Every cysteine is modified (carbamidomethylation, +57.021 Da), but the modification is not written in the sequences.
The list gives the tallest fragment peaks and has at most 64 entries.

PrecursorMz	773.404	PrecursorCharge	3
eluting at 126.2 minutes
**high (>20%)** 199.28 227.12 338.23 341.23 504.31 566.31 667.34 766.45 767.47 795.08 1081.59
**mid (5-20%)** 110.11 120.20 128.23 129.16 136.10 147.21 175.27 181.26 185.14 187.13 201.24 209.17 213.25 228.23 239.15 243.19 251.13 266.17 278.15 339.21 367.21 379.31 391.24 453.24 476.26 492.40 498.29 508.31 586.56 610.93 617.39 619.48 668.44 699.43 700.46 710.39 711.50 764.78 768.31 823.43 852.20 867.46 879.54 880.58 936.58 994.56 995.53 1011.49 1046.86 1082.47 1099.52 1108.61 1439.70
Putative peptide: [+42.0106]-ALNYLIHQLESDIVTIDYR
Certainty: highly likely
Next best: none found
Modified residues: acetylation on the N-terminus; Calculated mass: 2317.1954 Da; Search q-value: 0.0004; Stretches of unproven order: A1-L2
Explained peaks:
ion	m/z
y_2	338.23
y_5	667.34
y_6	766.45
a_2	199.28
b_3	341.23
b_2 or y_3(2+)	227.12
y_6 13C	767.47
b_4	504.31
y_4	566.31
y_9	1081.59
y_13(2+)	795.08
y_5 13C	668.44
y_1	175.27
b_5	617.39
y_17(2+)	1046.86
y_3	453.24
b_8	995.53
b_2-H2O	209.17
y_7	879.54
immonium Y	136.10
y_8	994.56
b_12	1439.70
immonium H	110.11
y_9 13C	1082.47
b_9	1108.61
b_10(2+)	619.48
a_4	476.26
y_7 13C	880.58
b_7	867.46

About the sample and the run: Enzyme: trypsin. The measurements were made on Orbitrap Fusion Lumos. Fragments were measured at unit resolution, so match them within 0.5 m/z.